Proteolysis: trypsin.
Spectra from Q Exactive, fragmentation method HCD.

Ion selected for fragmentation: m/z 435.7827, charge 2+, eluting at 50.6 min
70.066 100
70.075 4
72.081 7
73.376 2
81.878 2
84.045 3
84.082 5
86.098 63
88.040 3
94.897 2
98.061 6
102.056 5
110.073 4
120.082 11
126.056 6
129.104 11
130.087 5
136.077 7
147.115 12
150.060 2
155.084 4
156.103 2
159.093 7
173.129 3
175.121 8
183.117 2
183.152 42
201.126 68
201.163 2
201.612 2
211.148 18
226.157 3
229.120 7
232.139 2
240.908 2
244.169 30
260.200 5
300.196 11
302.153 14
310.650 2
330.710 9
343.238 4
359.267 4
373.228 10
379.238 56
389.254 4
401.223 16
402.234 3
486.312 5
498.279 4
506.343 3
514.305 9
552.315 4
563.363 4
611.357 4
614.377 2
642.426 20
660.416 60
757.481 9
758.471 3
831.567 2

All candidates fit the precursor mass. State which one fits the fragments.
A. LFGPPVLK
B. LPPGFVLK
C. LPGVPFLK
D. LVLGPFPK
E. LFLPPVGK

B.

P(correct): 0.99
Fragment assignments: [(70.066, "P immonium"), (72.081, "V immonium"), (84.082, "K-17 immonium"), (86.098, "L/I immonium"), (120.082, "F immonium"), (129.104, "y1-18"), (130.087, "y1-17"), (147.115, "y1"), (155.084, "internal PG"), (183.152, "a2"), (211.148, "b2"), (260.200, "y2"), (302.153, "internal PGF"), (330.710, "y6(2+)"), (359.267, "y3"), (379.238, "y7(2+)"), (401.223, "internal PGFV"), (498.279, "internal PPGFV"), (506.343, "y4"), (514.305, "internal PGFVL"), (563.363, "y5"), (611.357, "b6"), (660.416, "y6"), (757.481, "y7")]